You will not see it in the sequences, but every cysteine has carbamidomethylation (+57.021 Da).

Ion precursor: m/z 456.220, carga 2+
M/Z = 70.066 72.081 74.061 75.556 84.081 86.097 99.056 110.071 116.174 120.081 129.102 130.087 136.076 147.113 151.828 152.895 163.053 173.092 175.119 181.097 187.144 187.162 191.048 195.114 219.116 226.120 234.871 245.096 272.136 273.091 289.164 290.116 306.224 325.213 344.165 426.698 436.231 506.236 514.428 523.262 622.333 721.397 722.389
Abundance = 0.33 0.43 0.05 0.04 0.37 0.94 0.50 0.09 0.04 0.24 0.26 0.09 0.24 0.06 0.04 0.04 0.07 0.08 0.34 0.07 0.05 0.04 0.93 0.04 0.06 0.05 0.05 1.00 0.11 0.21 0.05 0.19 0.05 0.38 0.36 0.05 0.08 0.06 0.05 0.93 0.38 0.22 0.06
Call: [Carbamyl]-M[Oxidation]VVSFNR
Posterior probability: 90%
Lower-ranked matches: none
PTMs: carbamylation on the N-terminus and oxidation on M1; Elemental formula: C38H62N12O12S; Calculated monoisotopic mass: 910.4331 Da; Matched intensity: 42%; Backbone bonds with an ion: 6 of 6; Residues whose order the peaks leave open: none
Assigned peaks:
175.119: y1
289.164: y2
436.231: y3
523.262: y4
622.333: y5
721.397: y6
191.048: b1
290.116: b2
272.136: y2-NH3
506.236: y4-NH3
226.120: b2-CH4SO
163.053: a1
72.081: immonium V
120.081: immonium F

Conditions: The sample is from Homo sapiens. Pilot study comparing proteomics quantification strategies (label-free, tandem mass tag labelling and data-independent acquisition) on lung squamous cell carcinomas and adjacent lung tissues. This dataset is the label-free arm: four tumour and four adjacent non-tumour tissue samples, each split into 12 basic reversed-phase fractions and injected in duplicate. The sample: material: lung tissue; clinical group: lung squamous cell carcinoma tumor; method: label-free LC-MS/MS, Q Exactive, basic reversed-phase fractionation; fraction: bRPLC fraction 07. The peptides result from digestion with trypsin. Ion dissociation was performed by HCD.